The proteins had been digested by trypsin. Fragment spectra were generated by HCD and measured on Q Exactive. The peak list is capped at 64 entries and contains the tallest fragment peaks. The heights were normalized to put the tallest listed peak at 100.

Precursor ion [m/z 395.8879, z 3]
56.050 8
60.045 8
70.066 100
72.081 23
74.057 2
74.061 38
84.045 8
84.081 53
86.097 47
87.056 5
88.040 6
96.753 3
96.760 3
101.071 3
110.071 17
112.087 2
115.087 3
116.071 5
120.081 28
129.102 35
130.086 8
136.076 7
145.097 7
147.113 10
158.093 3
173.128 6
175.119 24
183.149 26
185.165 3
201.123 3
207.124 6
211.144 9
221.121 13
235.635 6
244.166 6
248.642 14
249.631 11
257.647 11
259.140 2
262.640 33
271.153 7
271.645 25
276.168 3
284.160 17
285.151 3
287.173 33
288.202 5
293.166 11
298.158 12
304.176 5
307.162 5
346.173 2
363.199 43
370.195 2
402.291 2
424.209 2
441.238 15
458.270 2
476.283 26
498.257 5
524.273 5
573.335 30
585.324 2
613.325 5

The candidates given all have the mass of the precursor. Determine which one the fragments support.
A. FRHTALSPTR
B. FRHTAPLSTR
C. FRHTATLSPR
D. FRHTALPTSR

Which one? B, FRHTAPLSTR. In terms of matched b and y ions, the counts are 10 for A, 12 for B, 9 for C and 10 for D.

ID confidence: almost certain, 99%
Explained peaks: 60.045 immonium S, 70.066 immonium P, 74.061 immonium T, 86.097 immonium L/I, 110.071 immonium H, 112.087 immonium R-NH3, 120.081 immonium F, 158.093 y(1)-NH3, 173.128 int. LS-CO, 175.119 y(1), 183.149 int. PL-CO, 201.123 int. LS, 211.144 int. PL, 221.121 b(3)++, 259.140 y(2)-NH3, 262.640 b(4)-H2O++, 271.645 b(4)++, 276.168 y(2), 287.173 y(5)++, 298.158 b(5)-H2O++, 304.176 b(2), 307.162 b(5)++, 346.173 y(3)-NH3, 363.199 y(3), 424.209 b(3)-NH3, 441.238 b(3), 458.270 y(4)-H2O, 476.283 y(4), 524.273 b(4)-H2O, 573.335 y(5), 585.324 a(5), 613.325 b(5)